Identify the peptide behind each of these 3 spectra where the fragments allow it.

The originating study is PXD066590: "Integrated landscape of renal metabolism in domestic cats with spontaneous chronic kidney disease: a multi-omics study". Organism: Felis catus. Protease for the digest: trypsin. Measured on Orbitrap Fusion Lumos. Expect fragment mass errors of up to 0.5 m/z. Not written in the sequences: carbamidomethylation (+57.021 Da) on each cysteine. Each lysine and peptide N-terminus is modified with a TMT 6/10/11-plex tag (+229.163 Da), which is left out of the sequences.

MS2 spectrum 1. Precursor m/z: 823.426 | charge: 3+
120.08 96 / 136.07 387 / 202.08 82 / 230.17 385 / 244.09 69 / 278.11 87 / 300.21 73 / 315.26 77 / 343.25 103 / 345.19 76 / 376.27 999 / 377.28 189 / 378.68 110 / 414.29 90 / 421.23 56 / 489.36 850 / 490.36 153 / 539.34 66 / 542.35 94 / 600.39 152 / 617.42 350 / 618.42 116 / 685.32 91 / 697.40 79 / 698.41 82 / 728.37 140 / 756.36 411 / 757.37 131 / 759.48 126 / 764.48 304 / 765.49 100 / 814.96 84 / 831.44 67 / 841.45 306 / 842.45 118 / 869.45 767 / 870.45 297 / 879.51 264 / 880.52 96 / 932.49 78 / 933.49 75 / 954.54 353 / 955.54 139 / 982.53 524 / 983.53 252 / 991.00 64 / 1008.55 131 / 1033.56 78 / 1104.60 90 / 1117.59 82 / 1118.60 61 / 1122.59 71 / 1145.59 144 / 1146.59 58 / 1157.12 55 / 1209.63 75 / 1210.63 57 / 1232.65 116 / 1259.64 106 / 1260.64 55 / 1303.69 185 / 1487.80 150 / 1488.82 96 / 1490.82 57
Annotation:
y7	764.48
y8	879.51
y11	1122.59
y12	1259.64
b1	345.19
b3	600.39
b4	756.36
b4^2	378.68
b5^2	414.29
b9	1209.63
y10-H2O	1033.56
b4+i	757.37
y7+i	765.49
y8+i	880.52
b9+i	1210.63
y12+i	1260.64
Suggested sequence: DRVRALGIVHADGDCSGLGDR 40%; else none of these 60%

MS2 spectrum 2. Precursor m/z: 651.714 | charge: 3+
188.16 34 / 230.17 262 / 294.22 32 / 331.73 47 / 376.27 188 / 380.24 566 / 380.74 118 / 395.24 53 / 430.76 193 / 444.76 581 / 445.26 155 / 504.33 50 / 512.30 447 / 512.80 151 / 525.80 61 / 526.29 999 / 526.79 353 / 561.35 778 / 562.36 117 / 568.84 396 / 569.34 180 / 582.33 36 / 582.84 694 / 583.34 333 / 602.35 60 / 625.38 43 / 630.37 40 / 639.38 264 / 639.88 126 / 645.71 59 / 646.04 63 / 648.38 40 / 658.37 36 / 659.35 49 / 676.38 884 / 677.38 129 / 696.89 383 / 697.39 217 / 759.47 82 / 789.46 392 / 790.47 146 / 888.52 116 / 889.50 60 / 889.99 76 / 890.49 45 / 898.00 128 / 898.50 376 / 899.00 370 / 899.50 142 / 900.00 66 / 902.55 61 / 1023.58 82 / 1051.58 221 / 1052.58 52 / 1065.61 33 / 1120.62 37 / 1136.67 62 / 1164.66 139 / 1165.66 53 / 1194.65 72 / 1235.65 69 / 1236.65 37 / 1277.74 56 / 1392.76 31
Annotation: -
Suggested sequence: unidentified

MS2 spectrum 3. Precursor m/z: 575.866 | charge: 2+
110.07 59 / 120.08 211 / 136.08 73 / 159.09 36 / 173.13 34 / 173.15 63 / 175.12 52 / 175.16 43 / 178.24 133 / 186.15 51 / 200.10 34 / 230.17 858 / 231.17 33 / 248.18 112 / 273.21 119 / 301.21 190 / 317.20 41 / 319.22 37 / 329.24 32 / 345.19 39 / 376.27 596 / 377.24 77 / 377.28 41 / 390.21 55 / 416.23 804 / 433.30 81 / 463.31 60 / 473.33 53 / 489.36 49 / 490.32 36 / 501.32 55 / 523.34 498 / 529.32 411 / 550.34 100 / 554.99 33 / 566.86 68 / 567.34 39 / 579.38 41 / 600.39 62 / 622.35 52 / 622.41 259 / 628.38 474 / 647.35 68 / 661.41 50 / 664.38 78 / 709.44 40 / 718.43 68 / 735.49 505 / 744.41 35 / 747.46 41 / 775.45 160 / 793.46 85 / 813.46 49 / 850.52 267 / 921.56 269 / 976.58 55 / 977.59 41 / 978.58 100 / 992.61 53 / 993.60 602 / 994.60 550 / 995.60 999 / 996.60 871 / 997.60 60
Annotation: -
Suggested sequence: unknown